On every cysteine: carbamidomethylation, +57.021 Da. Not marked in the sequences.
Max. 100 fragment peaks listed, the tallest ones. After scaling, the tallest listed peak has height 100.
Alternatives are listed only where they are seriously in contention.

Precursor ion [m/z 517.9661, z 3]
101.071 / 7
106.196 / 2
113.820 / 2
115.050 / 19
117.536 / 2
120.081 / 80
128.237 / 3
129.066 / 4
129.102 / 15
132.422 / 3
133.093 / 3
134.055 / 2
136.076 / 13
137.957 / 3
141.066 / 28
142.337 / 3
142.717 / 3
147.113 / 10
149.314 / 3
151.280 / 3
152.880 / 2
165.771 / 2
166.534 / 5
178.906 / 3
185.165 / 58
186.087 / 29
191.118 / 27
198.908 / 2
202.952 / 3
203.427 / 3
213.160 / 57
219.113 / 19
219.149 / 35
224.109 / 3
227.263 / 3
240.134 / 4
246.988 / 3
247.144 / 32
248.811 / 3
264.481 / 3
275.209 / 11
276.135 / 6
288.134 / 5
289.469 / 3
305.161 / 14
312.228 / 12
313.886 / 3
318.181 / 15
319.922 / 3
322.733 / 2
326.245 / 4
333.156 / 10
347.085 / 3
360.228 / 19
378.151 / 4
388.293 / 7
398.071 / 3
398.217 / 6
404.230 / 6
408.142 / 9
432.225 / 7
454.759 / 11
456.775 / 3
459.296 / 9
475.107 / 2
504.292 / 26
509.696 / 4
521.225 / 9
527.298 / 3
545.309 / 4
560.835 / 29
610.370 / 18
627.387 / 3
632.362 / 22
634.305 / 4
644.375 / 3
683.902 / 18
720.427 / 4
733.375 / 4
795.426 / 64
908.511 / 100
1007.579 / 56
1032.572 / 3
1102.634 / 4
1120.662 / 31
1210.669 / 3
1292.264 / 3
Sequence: GGAFVLVLYDELKK [tentative]; or GGAFVLVLYDEIKK [tentative]
Observed mass: 1550.876 Da
Fragment assignments under the best match: 101.071 is int GA-CO; 115.050 is b2; 120.081 is immonium F; 129.066 is int GA; 129.102 is y1-H2O; 136.076 is immonium Y; 147.113 is y1; 185.165 is int VL-CO; 186.087 is b3; 191.118 is int AF-CO; 213.160 is int VL; 219.113 is int AF; 219.149 is int FV-CO; 247.144 is int FV; 275.209 is y2; 276.135 is int GAF; 305.161 is a4; 312.228 is int VLV; 318.181 is int AFV; 326.245 is int LVL; 333.156 is b4; 360.228 is int FVL; 388.293 is y3; 398.217 is y6++; 404.230 is a5; 408.142 is int YDE; 432.225 is b5; 454.759 is y7++; 459.296 is int FVLV; 504.292 is y8++; 521.225 is int LYDE; 527.298 is b6-H2O; 545.309 is b6; 560.835 is y9++; 610.370 is y10++; 632.362 is y5; 644.375 is b7; 683.902 is y11++; 795.426 is y6; 908.511 is y7; 1007.579 is y8; 1120.662 is y9

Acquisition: The sample under study is from Homo sapiens. The sample: clinical group: histologically normal; time: adult; material: heart; extract: SDS-PAGE gel protein fractionation; method: gel fractionation, LTQ Orbitrap Velos; fraction: 17. Fragmentation by HCD.